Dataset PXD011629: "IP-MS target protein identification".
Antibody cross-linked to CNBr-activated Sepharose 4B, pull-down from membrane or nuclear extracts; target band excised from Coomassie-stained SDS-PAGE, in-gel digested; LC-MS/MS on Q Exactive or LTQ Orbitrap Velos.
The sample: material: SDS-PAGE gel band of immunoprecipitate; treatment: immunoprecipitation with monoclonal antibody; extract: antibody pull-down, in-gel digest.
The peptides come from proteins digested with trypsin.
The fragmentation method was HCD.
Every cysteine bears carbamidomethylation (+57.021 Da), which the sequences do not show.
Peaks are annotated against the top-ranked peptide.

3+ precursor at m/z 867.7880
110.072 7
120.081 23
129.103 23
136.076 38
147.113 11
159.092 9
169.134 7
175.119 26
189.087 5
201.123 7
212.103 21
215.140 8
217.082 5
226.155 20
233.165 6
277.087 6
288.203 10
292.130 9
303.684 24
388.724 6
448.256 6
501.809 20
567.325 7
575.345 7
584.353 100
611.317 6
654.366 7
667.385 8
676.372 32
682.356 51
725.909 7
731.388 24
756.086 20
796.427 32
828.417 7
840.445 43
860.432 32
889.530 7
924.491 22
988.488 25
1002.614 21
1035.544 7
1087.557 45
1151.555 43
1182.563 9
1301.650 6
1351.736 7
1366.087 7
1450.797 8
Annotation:
| m/z | ion |
|---|---|
| 175.119 | y(1) +R |
| 288.203 | y(2) +L |
| 584.353 | y(5) +PAQ |
| 731.388 | y(6) +M[Oxidation] |
| 860.432 | y(7) +E |
| 988.488 | y(8) +Q |
| 1151.555 | y(9) +Y |
| 226.155 | b(2) +KP |
| 388.724 | b(7)++ |
| 889.530 | b(8) +L |
| 1002.614 | b(9) +L |
| 501.809 | b(9)++ |
| 575.345 | b(10)++ +F |
| 1351.736 | b(12) +SD |
| 676.372 | b(12)++ |
| 1450.797 | b(13) +V |
| 725.909 | b(13)++ |
| 567.325 | y(5)-NH3 |
| 667.385 | y(6)-CH4SO |
| 796.427 | y(7)-CH4SO |
| 924.491 | y(8)-CH4SO |
| 1087.557 | y(9)-CH4SO |
| 1301.650 | y(11)-CH4SO |
| 212.103 | internal-PN |
| 277.087 | internal-EM[Oxidation] |
| 292.130 | internal-YQ |
| 120.081 | Imm-F |
| 136.076 | Imm-Y |
Interpretation: KPKPNPNLLFSDVYQEM[Oxidation]PAQLR
Match probability: 99%
Mods: oxidation on M17; Elemental formula: C117H185N31O34S; Precursor error: +0.0 ppm; Species: Homo sapiens; Neutral mass: 2600.342 Da